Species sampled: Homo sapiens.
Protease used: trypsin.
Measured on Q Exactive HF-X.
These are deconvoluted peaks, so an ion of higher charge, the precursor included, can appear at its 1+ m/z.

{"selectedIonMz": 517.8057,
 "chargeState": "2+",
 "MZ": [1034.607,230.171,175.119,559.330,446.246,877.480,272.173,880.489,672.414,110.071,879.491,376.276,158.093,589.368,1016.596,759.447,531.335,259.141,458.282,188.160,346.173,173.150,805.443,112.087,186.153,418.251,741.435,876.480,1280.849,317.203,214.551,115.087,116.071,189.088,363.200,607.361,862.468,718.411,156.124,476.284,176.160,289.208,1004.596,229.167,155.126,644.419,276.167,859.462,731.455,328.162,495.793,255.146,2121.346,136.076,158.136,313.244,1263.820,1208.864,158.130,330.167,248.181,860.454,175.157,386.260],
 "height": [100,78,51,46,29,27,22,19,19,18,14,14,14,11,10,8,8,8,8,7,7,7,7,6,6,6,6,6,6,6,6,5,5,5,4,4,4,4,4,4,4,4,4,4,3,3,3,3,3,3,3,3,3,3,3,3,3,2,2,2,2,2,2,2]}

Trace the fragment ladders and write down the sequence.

The precursor, m/z 517.8057 with charge state 2+, has neutral mass 1033.597 Da.

y series (read from the C-terminus; start 19.018, water plus a proton):
y1 175.119: +156.101 = R
y2 276.167: +101.048 = T
y3 363.200: +87.033 = S
y4 476.284: +113.084 = L/I
y5 589.368: +113.084 = L/I
y6 718.411: +129.043 = E
From the last y ion to the whole peptide (MH+): 316.19 = S with the terminal +229.16

b ladder, starting at 1.007 for a proton, read from the N-terminus:
b1 317.203: +316.196 = S with the terminal +229.16
b2 446.246: +129.043 = E
b3 559.330: +113.084 = L/I
b4 672.414: +113.084 = L/I
b5 759.447: +87.033 = S
Last b -> MH+ - H2O (whole peptide): 257.15 = tentatively R + T, order unknown

Matched peptide: [+229.1629]-SELISTR. Calculated mass: 1033.597 Da. Caveat: nothing in these steps tells L from I.

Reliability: firm, 99%
Peak identities:
* 112.09 = Imm-R-NH3
* 158.09 = y1-NH3
* 175.12 = y1
* 230.17 = tag ion
* 259.14 = y2-NH3
* 276.17 = y2
* 289.21 = a1
* 317.20 = b1
* 346.17 = y3-NH3
* 363.20 = y3
* 418.25 = a2
* 446.25 = b2
* 476.28 = y4
* 531.34 = a3
* 559.33 = b3
* 589.37 = y5
* 644.42 = a4
* 672.41 = b4
* 718.41 = y6
* 731.46 = a5
* 741.44 = b5-H2O
* 759.45 = b5
* 1034.61 = parent